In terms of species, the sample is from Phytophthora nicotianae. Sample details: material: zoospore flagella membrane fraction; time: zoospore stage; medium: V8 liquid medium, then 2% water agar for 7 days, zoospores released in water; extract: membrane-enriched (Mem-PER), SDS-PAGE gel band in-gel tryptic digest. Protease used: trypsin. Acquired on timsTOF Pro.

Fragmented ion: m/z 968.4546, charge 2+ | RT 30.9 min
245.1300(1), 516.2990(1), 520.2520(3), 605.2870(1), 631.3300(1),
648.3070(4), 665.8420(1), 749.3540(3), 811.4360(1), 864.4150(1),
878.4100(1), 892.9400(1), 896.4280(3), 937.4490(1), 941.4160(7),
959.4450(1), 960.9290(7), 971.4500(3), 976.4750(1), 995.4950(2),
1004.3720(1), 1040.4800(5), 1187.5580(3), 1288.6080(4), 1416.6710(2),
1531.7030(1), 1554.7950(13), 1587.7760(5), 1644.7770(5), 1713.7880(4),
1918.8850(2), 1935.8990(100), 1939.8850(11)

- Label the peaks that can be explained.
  {"1935.8990": "parent", "941.4160": "y8", "1040.4800": "y9", "1644.7770": "y15", "1288.6080": "y11", "648.3070": "b6", "749.3540": "b7", "520.2520": "b4", "896.4280": "b8", "1187.5580": "y10", "995.4950": "b9", "1416.6710": "y13", "516.2990": "y5", "631.3300": "y6", "878.4100": "b8-H2O", "959.4450": "parent-H2O 2+", "1531.7030": "y14"}

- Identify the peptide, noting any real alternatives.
  YQIDGATFVM[+15.9949]YDVGGQR (99%)